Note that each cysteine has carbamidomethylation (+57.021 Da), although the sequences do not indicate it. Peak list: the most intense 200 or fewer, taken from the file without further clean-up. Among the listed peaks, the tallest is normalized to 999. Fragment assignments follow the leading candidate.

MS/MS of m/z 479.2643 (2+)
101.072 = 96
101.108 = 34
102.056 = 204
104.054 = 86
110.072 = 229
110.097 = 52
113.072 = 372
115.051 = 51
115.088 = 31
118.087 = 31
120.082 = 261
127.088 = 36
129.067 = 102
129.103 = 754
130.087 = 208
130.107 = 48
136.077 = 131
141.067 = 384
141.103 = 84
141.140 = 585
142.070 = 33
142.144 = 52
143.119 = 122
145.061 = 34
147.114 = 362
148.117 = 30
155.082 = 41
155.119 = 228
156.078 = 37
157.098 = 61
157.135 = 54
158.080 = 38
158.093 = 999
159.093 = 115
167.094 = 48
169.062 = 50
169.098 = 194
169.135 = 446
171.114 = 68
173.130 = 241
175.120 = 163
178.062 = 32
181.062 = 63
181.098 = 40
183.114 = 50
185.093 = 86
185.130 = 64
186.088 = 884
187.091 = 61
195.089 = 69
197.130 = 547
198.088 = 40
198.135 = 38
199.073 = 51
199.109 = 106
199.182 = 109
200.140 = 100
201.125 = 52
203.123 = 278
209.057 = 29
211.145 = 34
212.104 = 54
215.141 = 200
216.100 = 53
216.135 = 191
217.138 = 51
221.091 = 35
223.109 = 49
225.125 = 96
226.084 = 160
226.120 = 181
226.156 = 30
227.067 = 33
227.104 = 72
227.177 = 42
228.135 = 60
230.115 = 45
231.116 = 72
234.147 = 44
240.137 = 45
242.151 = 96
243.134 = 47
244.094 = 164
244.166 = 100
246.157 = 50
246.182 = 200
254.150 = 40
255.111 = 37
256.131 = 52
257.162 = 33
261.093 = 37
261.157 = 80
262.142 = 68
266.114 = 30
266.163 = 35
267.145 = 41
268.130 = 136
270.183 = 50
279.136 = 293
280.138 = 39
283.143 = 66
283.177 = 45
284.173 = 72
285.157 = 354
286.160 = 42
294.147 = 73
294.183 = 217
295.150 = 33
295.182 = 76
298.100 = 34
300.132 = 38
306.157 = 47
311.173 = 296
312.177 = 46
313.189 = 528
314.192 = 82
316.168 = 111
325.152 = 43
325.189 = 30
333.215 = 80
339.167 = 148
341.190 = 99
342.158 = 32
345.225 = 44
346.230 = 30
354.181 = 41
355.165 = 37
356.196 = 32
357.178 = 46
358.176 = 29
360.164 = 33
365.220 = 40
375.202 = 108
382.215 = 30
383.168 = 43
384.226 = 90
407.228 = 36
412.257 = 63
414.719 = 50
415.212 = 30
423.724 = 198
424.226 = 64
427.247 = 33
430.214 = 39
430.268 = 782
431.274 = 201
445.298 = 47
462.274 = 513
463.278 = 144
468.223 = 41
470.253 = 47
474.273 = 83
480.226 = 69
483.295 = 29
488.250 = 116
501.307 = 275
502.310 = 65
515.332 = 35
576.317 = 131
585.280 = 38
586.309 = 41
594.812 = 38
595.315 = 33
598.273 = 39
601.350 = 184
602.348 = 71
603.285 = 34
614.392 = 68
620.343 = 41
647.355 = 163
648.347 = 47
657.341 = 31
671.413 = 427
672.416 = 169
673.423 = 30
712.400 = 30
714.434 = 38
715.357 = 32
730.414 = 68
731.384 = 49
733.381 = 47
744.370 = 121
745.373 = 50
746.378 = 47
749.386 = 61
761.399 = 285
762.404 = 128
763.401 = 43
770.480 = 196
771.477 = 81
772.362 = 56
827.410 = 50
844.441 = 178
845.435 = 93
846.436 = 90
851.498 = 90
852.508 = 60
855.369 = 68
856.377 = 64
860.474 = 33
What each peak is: 147.114 y1, 284.173 y2, 601.350 y5, 714.434 y6, 244.094 b2, 357.178 b3, 129.103 y1-18, 130.087 y1-17, 266.163 y2-18, 267.145 y2-17, 226.084 b2-18, 227.067 b2-17, 339.167 b3-18, 102.056 a1, 216.100 a2, 470.253 precursor-18(2+), 101.108 immonium K, 110.072 immonium H, 120.082 immonium F, 130.107 y1-18 13C, 148.117 y1 13C, 602.348 y5 13C
Sequences that fit:
1. ENILFGHK (prob. 90%)
Modified residues: none | Molecular formula: C44H68N12O12 | Monoisotopic mass: 956.5080 Da | Precursor error: +6.3 ppm | Explained intensity: 14% | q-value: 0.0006 | From protein: Multiple drug resistance-associated protein-like transporter 1 (MLT1, Q5A762) | Position in protein: 761-768 | Taxon: Candida albicans
Likely co-fragmented peptide: NAVGLAPSKV (2+), giving 118.087 y1, 186.088 b2, 246.182 y2, 285.157 b3, 333.215 y3, 430.268 y4, 501.307 y5, 614.392 y6, 671.413 y7, 770.480 y8

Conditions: The analysed material came from Candida albicans. Conditions of this sample: material: isolated mitochondria; extract: FASP trypsin digest. Proteins were proteolysed with trypsin. Peptides were fragmented with HCD and the spectra were recorded on LTQ Orbitrap Elite.